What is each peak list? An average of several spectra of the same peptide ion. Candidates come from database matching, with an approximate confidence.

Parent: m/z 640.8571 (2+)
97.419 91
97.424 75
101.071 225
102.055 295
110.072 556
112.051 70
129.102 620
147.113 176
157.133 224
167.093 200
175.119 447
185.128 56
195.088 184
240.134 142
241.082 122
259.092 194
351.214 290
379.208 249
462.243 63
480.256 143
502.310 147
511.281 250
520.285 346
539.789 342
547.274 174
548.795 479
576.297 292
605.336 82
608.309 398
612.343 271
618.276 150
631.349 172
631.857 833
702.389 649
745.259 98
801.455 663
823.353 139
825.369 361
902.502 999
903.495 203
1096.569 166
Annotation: 175.12 = y1; 502.31 = y4; 631.35 = y5; 702.39 = y6; 801.46 = y7; 902.50 = y8; 520.29 = y9 2+; 548.80 = y10 2+; 605.34 = y11 2+; 185.13 = b2; 379.21 = b4; 480.26 = b5; 511.28 = y9-H2O 2+; 539.79 = y10-H2O 2+; 462.24 = b5-H2O; 157.13 = a2; 351.21 = a4; 167.09 = int(GH-CO); 195.09 = int(GH); 101.07 = imm. Q; 102.06 = imm. E; 110.07 = imm. H; 903.50 = y8 isotope
First choice: ALGHTVAEAQKR
Match probability: 99%
Competing matches: none
Modifications: none | Chemical formula: C54H93N19O17 | Matched intensity: 62% | Organism: Escherichia coli | Order not shown by the fragments: A9-K11

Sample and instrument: The sample is from Escherichia coli. Acquired with HCD fragmentation.